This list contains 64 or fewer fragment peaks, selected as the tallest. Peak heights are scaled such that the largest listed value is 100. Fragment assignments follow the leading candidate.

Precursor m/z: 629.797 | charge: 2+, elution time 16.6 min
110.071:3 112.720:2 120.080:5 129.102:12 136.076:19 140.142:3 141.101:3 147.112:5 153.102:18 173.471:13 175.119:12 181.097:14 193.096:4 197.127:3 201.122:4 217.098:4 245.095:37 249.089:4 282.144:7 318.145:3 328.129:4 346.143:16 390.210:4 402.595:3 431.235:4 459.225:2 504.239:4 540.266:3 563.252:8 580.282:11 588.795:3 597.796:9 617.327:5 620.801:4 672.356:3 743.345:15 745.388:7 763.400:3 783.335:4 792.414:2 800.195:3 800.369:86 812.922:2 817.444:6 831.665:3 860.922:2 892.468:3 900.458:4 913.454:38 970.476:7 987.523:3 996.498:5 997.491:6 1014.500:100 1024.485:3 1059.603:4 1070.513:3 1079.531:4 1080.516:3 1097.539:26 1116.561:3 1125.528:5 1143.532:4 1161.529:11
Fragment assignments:
* 136.076 = imm(Y)
* 175.119 = y1
* 181.097 = b2-CH4SO
* 217.098 = a2
* 245.095 = b2
* 249.089 = int(M(+15.99)T)
* 282.144 = b3-CH4SO
* 318.145 = a3
* 328.129 = b3-H2O
* 346.143 = b3
* 390.210 = y3
* 431.235 = a4
* 459.225 = b4
* 563.252 = y4-NH3
* 580.282 = y4
* 597.796 = parent-CH4SO²⁺
* 743.345 = y5
* 783.335 = y6-NH3
* 800.369 = y6
* 913.454 = y7
* 996.498 = y8-H2O
* 1014.500 = y8
* 1097.539 = y9-CH4SO
* 1143.532 = y9-H2O
* 1161.529 = y9
Sequence: PM(+15.99)TLGYW(+3.99)NTR 0.90
Monoisotopic mass: 1257.5812 Da
Backbone bonds with an ion: 8 of 9
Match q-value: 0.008
From protein: Glutathione S-transferase Mu 3 (Gstm3, P19639)
Protein positions: 2-11
Taxon: Mus musculus
Order not fixed by the main ion series: N8-T9

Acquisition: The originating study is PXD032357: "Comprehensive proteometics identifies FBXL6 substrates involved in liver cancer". The sample comes from Mus musculus. The sample: material: liver tissue; health: hepatocellular carcinoma. Enzymatic digestion was performed using trypsin. Instrument = Orbitrap Fusion; fragmentation = HCD.